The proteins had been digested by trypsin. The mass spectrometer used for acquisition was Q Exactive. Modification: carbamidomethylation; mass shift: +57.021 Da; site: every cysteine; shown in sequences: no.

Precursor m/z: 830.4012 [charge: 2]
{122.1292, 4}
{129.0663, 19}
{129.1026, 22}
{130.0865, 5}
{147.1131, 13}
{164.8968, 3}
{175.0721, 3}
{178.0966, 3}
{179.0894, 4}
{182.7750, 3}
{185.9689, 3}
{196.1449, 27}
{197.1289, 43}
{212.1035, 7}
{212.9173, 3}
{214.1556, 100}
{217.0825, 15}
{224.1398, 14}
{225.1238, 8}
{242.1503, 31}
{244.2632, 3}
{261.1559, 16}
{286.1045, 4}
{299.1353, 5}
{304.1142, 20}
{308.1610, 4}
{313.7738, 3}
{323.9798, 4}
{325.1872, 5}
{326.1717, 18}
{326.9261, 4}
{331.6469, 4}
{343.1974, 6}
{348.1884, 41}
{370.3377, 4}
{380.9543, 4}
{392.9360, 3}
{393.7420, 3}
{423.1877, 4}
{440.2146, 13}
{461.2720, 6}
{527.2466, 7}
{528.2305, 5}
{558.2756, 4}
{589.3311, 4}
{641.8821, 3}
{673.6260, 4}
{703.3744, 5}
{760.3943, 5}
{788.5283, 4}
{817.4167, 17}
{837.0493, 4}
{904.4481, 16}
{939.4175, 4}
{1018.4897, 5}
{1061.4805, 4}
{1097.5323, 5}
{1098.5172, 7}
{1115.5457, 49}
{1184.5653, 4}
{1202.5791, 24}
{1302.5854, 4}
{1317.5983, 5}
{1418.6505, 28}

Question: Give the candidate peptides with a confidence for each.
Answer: QITDSPNSGGNQLSNK
How sure: almost certain, 99%

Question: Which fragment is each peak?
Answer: 129.10 -> y1-H2O, 130.09 -> y1-NH3, 147.11 -> y1, 212.10 -> int. PN, 214.16 -> a2, 217.08 -> int. TD, 224.14 -> b2-H2O, 225.12 -> b2-NH3, 242.15 -> b2, 261.16 -> y2, 286.10 -> int. TDS-H2O, 299.14 -> int. SPN, 304.11 -> int. TDS, 325.19 -> b3-H2O, 326.17 -> b3-NH3, 343.20 -> b3, 348.19 -> y3, 440.21 -> b4-H2O, 461.27 -> y4, 527.25 -> b5-H2O, 528.23 -> b5-NH3, 558.28 -> y11²⁺, 589.33 -> y5, 703.37 -> y6, 760.39 -> y7, 817.42 -> y8, 904.45 -> y9, 939.42 -> b10-H2O, 1018.49 -> y10, 1097.53 -> y11-H2O, 1098.52 -> y11-NH3, 1115.55 -> y11, 1184.57 -> y12-H2O, 1202.58 -> y12, 1317.60 -> y13, 1418.65 -> y14

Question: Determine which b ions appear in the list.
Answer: b2 and b3.

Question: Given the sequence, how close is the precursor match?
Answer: Computed m/z 830.4003, giving +1.1 ppm error.

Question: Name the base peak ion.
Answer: That peak, m/z 214.1556, is a2: the first 2 residues (QI), charge 1+, minus CO.

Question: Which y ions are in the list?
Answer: y1, y2, y3, y4, y5, y6, y7, y8, y9, y10, y11, y12, y13 and y14.